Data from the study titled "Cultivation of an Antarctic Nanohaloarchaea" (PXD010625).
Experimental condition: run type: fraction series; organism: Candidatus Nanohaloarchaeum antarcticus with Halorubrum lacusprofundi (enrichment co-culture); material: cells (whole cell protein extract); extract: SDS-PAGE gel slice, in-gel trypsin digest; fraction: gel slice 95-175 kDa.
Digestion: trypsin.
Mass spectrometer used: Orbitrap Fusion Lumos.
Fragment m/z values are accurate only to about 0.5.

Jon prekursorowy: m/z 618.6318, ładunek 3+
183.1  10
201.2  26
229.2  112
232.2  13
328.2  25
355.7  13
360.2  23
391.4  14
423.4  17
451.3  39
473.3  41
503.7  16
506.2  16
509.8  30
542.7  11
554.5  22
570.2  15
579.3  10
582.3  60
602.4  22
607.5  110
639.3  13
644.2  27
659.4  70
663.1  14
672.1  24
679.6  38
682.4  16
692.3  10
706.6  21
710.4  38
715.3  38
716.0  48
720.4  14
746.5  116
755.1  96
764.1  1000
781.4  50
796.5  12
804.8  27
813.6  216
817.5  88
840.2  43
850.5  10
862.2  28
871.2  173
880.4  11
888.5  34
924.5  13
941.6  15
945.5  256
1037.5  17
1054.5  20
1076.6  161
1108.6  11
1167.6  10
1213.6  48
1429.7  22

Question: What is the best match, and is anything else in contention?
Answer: IDVPSEHMGAASGEIQGR - 99%

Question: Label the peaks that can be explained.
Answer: y_15++ at 764.1, y_10+ at 945.5, y_16++ at 813.6, y_17++ at 871.2, y_11+ at 1076.6, y_7+ at 746.5, b_2+ at 229.2, y_12++ at 607.5, y_15-H2O++ at 755.1, y_8+ at 817.5, y_6+ at 659.4, y_12+ at 1213.6, y_14++ at 715.3, y_9+ at 888.5, a_2+ at 201.2, b_3+ at 328.2, y_13++ at 672.1, y_3+ at 360.2, y_14+ at 1429.7, y_5+ at 602.4, b_10+ at 1037.5, y_2+ at 232.2, b_11+ at 1108.6

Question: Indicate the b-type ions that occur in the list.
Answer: b2, b3, b10 and b11.

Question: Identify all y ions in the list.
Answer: y2, y3, y5, y6, y7, y8, y9, y10, y11, y12, y13, y14, y15, y16 and y17.

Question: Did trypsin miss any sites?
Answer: Zero missed sites.